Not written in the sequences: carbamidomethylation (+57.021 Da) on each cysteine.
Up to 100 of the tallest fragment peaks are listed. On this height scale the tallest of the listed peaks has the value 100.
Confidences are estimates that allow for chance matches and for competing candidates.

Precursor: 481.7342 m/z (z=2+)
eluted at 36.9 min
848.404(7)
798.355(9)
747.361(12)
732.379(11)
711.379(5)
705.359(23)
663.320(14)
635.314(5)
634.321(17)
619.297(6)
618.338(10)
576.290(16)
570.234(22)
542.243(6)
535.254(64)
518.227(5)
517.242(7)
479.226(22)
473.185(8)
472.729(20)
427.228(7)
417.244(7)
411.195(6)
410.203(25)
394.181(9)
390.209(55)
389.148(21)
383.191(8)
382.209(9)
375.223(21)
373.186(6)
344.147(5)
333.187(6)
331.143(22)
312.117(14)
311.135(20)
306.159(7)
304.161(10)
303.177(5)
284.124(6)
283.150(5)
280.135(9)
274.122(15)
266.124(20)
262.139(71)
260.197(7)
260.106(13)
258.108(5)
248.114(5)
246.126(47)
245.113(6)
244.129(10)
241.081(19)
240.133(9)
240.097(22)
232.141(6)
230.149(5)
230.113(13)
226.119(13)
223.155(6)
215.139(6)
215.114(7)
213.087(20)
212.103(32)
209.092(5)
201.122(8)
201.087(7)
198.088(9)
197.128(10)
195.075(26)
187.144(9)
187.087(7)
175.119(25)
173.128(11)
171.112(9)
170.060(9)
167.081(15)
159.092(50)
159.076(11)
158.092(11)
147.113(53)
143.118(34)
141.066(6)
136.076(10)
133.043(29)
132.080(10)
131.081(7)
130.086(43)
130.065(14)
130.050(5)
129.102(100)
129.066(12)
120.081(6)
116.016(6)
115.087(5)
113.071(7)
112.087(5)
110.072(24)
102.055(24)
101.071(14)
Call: QEAVCIDK
Estimated probability: 99%
PTMs: only the fixed ones | Bonds covered: 6 of 7 | Cleavage: one end was not made by the enzyme | Order taken from the database: Q1-E2
Annotated peaks: 101.071 a1, 102.055 imm(E), 129.102 y1-H2O, 130.086 y1-NH3, 133.043 imm(C(cam)), 147.113 y1, 230.113 a2, 240.097 b2-H2O, 241.081 b2-NH3, 244.129 y2-H2O, 245.113 y2-NH3, 258.108 b2, 262.139 y2, 311.135 b3-H2O, 312.117 b3-NH3, 331.143 internal AVC, 375.223 y3, 389.148 internal CID, 410.203 b4-H2O, 472.729 p-H2O^2, 517.242 y4-H2O, 518.227 y4-NH3, 535.254 y4, 570.234 b5-H2O, 634.321 y5, 705.359 y6

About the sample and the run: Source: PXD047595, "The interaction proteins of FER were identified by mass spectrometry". The sample originates from Arabidopsis thaliana. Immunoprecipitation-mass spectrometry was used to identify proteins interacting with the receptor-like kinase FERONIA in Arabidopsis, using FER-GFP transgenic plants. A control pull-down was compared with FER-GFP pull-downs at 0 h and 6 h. Sample conditions: genotype: FER-GFP transgenic; treatment: FER-GFP pull-down. The proteins had been digested by trypsin. MS2 spectra: HCD, acquired on Q Exactive Plus.